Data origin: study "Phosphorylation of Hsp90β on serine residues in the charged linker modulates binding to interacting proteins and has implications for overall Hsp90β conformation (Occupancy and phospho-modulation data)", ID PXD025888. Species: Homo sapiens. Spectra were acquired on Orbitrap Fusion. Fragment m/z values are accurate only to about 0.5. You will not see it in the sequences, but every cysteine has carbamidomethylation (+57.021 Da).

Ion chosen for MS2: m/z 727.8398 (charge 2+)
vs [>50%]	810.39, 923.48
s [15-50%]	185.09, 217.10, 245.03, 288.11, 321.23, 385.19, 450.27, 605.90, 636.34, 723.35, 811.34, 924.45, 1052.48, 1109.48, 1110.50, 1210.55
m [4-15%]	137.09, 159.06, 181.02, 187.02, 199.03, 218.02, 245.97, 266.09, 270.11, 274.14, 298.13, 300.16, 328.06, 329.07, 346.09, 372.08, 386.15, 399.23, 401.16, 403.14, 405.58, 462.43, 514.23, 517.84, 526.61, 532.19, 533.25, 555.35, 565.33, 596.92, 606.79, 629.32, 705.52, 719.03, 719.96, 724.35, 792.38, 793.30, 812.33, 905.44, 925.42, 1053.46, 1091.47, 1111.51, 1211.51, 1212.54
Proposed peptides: {"DETGELSSADEK(+8)R(+10)": 0.99}
Formula: C44[13C]12H93N11[15N]6O27; Calculated monoisotopic mass: 1453.6651 Da; Error: -0.1 ppm; Protein match: Regulator of nonsense transcripts 1 (UPF1, Q92900); Position in protein: 593-605; Protein's organism: Homo sapiens
Peak labels:
- 185.09: y(1)+
- 217.10: a(2)+
- 245.03: b(2)+
- 321.23: y(2)+
- 328.06: b(3)-H2O+
- 346.09: b(3)+
- 385.19: b(4)-H2O+
- 386.15: b(4)-H2O+ isotope
- 403.14: b(4)+
- 450.27: y(3)+
- 462.43: y(8)++
- 514.23: b(5)-H2O+
- 517.84: y(9)-H2O++
- 532.19: b(5)+
- 533.25: b(5)+ isotope
- 555.35: y(10)++
- 565.33: y(4)+
- 605.90: y(11)++
- 636.34: y(5)+
- 719.03: p-H2O++
- 723.35: y(6)+
- 724.35: y(6)+ isotope
- 792.38: y(7)-H2O+
- 810.39: y(7)+
- 811.34: y(7)+ isotope
- 905.44: y(8)-H2O+
- 923.48: y(8)+
- 924.45: y(8)+ isotope
- 1052.48: y(9)+
- 1053.46: y(9)+ isotope
- 1091.47: y(10)-H2O+
- 1109.48: y(10)+
- 1110.50: y(10)+ isotope
- 1210.55: y(11)+
- 1211.51: y(11)+ isotope